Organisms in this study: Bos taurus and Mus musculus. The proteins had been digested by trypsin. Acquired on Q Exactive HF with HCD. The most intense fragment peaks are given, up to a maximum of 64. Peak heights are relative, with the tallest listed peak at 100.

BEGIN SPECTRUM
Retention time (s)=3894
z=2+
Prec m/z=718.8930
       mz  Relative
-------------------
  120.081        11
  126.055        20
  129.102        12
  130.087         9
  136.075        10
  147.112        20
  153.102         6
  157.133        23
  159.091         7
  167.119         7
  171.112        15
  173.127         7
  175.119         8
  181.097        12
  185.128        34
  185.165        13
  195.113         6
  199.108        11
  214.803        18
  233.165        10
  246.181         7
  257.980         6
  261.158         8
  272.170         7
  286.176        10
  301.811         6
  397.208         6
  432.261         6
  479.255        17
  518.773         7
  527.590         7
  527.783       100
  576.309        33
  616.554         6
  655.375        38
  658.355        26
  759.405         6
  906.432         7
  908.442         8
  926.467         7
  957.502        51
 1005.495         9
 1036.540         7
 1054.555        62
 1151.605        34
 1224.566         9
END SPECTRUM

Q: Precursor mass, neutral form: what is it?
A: 1435.771 Da, the result of (m/z minus 1.00728) times 2.

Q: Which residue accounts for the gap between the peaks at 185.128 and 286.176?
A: Spacing 101.048 -> threonine (T), residue mass 101.048.

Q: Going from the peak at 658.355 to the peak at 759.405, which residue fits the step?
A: A gap of 101.050 fits threonine (T), residue mass 101.048.

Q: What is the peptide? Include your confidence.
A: ALTPPPTTPEWVK (confidence 99%)

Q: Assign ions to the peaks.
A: y1-H2O at 129.102; y1-NH3 at 130.087; y1 at 147.112; a2 at 157.133; immonium W at 159.091; b2-H2O at 167.119; internal TP-CO at 171.112; internal TP-H2O at 181.097; b2 at 185.128; internal PP at 195.113; internal TP at 199.108; y2 at 246.181; b3 at 286.176; internal PPTT at 397.208; y3 at 432.261; y8 2+ at 479.255; y9-H2O 2+ at 518.773; y9 2+ at 527.783; y10 2+ at 576.309; y5 at 658.355; y6 at 759.405; y8 at 957.502; y9-H2O at 1036.540; y9 at 1054.555; y10 at 1151.605

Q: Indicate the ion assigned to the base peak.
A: m/z 527.783, ion y9 2+, the last 9 residues (PPTTPEWVK), charge 2+.

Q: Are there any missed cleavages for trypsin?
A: Zero missed sites.

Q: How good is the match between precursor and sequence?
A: Compared with the calculated m/z (718.8928), the error amounts to +0.2 ppm.

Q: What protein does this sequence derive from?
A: Sodium/potassium-transporting ATPase subunit alpha-1 (ATP1A1, Q08DA1, Bos taurus), residues 77 to 89 (other genes whose proteins hold it: 5).